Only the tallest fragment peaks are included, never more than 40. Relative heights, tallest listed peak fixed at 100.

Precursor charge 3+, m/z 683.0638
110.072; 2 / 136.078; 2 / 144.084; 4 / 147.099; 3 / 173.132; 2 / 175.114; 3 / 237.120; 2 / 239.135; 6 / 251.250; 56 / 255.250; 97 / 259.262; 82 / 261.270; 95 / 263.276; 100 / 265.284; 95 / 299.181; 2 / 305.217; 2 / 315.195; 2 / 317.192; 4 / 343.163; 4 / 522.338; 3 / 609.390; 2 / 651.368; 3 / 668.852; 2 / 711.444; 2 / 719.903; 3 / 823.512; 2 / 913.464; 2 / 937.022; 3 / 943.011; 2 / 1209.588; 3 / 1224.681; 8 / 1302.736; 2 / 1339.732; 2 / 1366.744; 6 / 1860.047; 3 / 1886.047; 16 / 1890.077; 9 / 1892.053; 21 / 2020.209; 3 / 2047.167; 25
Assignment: [+304.2071]-NK[+304.2071]EEDLTSAK[+304.2071]
Conf.: 0.60
Fragment annotation:
mz,ion
305.217,whole tag
609.390,y3+
719.903,b7++
823.512,y5+
1224.681,b5+

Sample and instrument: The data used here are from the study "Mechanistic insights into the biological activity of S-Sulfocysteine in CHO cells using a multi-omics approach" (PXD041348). Sample organism: Cricetulus griseus. Protease used: trypsin. These spectra were measured on timsTOF Pro.